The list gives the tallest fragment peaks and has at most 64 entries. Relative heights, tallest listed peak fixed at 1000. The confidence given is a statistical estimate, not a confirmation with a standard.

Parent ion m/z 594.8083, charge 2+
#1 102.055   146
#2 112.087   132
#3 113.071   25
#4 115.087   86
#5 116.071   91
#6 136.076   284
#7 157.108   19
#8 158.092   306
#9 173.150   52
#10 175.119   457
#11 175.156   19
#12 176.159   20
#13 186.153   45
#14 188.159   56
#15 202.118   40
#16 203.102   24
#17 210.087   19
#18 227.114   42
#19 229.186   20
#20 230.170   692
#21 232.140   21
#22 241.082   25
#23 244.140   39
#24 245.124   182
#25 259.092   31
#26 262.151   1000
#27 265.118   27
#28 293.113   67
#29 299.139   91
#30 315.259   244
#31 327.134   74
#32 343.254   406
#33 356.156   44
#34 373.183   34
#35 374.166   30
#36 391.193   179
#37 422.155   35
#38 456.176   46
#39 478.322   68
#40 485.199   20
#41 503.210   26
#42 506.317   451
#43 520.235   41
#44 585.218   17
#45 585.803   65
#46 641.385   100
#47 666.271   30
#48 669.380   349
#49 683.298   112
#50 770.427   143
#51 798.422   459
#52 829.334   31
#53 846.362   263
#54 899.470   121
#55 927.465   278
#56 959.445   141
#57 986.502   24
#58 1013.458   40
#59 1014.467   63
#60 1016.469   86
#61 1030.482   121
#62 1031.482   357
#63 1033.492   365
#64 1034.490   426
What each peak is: [(175.119, "y1 +R"), (262.151, "y2 +S"), (391.193, "y3 +E"), (520.235, "y4 +E"), (683.298, "y5 +Y"), (846.362, "y6 +Y"), (343.254, "b1 +(tmt)-L"), (506.317, "b2 +Y"), (669.380, "b3 +Y"), (798.422, "b4 +E"), (927.465, "b5 +E"), (157.108, "y1-H2O"), (158.092, "y1-NH3"), (244.140, "y2-H2O"), (245.124, "y2-NH3"), (373.183, "y3-H2O"), (374.166, "y3-NH3"), (503.210, "y4-NH3"), (666.271, "y5-NH3"), (829.334, "y6-NH3"), (315.259, "a1"), (478.322, "a2"), (641.385, "a3"), (770.427, "a4"), (899.470, "a5"), (585.803, "prec-H2O++"), (241.082, "int. EE-H2O"), (259.092, "int. EE"), (265.118, "int. YE-CO"), (293.113, "int. YE"), (299.139, "int. YY-CO"), (327.134, "int. YY"), (422.155, "int. YEE"), (456.176, "int. YYE"), (585.218, "int. YYEE"), (102.055, "imm E"), (112.087, "imm R-NH3"), (136.076, "imm Y"), (230.170, "cleaved tag")]
Leading candidate: (tmt)-LYYEESR [almost certain, 99%]
Error: -0.4 ppm | Matched intensity: 76% | Precursor neutral mass: 1187.602 Da | Order taken from the database: none

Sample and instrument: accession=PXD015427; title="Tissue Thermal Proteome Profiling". The sample is from Rattus norvegicus. Peptides were produced with trypsin as the protease. Mass spectrometer: Q Exactive. Fragmentation method: HCD.